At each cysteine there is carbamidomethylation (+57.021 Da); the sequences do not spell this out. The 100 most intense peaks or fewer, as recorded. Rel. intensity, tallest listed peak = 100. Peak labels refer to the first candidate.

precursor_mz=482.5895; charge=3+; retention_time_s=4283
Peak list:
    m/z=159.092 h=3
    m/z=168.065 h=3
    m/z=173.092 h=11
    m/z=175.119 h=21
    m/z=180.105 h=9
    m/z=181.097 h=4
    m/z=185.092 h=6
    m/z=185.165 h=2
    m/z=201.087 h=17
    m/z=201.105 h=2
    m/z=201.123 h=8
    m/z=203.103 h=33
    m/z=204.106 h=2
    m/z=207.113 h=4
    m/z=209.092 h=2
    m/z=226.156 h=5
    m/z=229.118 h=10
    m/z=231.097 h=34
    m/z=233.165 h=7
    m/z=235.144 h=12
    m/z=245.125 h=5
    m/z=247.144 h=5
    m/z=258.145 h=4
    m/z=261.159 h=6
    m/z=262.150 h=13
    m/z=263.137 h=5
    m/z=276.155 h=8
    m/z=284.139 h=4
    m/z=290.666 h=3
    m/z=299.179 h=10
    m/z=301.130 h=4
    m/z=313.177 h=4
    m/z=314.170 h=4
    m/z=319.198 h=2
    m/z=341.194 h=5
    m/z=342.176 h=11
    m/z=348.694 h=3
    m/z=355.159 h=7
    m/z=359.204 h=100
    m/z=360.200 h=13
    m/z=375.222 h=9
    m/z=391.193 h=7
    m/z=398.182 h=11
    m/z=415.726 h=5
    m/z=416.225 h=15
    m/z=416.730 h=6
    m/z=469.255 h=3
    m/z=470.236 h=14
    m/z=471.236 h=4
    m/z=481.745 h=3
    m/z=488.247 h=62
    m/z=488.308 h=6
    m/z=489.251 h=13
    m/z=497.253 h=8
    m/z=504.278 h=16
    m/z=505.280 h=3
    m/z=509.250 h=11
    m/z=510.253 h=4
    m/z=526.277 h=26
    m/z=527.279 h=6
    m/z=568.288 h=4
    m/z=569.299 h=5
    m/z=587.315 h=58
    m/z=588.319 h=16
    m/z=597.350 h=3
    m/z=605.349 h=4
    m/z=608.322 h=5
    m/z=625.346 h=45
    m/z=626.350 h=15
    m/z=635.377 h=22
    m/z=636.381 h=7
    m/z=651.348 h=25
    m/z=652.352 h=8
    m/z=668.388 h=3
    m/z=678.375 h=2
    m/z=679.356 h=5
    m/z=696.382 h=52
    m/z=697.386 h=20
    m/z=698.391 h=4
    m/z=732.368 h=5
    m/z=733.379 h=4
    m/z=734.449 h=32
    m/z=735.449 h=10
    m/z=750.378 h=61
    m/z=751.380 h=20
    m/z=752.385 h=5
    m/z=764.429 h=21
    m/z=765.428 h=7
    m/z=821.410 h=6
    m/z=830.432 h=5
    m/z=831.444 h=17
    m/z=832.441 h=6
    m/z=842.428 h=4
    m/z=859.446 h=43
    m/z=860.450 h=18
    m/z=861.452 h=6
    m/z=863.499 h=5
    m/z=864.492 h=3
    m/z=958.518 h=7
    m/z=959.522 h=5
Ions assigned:
- y1, 175.119
- y2, 262.150
- y3, 359.204
- y3++, 180.105
- y4, 488.247
- y5, 587.315
- y6, 750.378
- y7, 821.410
- b2, 226.156
- b4, 526.277
- b5, 625.346
- b5++, 313.177
- b6, 696.382
- b6++, 348.694
- b7, 859.446
- b8, 958.518
- y2-NH3, 245.125
- y3-H2O, 341.194
- y3-NH3, 342.176
- y4-H2O, 470.236
- y5-H2O, 569.299
- y6-H2O, 732.368
- b4-NH3, 509.250
- b5-NH3, 608.322
- b6-H2O, 678.375
- b6-NH3, 679.356
- a5, 597.350
- a6, 668.388
- int. PS, 185.092
- int. VE-CO, 201.123
- int. VE, 229.118
- int. YV-CO, 235.144
- int. YV, 263.137
- int. PW, 284.139
- int. WN, 301.130
- int. PWN, 398.182
- int. WNVA, 471.236
- int. PWNV, 497.253
- int. PWNVA, 568.288
- imm. W, 159.092
- y4 isotope, 489.251
- b4-NH3 isotope, 510.253
- b4 isotope, 527.279
- y5 isotope, 588.319
- b5 isotope, 626.350
- b6 isotope, 697.386
- b6 2nd isotope, 698.391
- y6 isotope, 751.380
- y6 2nd isotope, 752.385
- b7 isotope, 860.450
- b7 2nd isotope, 861.452
- b8 isotope, 959.522
Best match: KPWNVAYVEPSR - very high
Calculated mass: 1444.7463 Da | Explained intensity: 65% | Bonds covered: 9 of 11 | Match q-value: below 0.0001 | Organism: Aquifex aeolicus | Precursor neutral mass: 1444.747 Da | Residues whose order the peaks leave open: K1-P2, W3-N4

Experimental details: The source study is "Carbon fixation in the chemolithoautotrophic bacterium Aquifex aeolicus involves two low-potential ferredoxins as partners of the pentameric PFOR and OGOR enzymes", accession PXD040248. Organism: Aquifex aeolicus. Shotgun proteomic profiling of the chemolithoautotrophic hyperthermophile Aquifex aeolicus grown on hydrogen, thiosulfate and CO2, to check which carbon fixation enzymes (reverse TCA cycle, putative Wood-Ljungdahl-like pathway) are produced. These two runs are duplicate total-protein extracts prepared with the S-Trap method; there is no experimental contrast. Recorded for this sample: strain: VF5; material: cells; medium: SME mineral medium with H2/CO2 and thiosulfate; time: late exponential phase; extract: soluble fraction. Protein digestion was performed with trypsin. The spectra come from Q Exactive, and fragmentation was by HCD.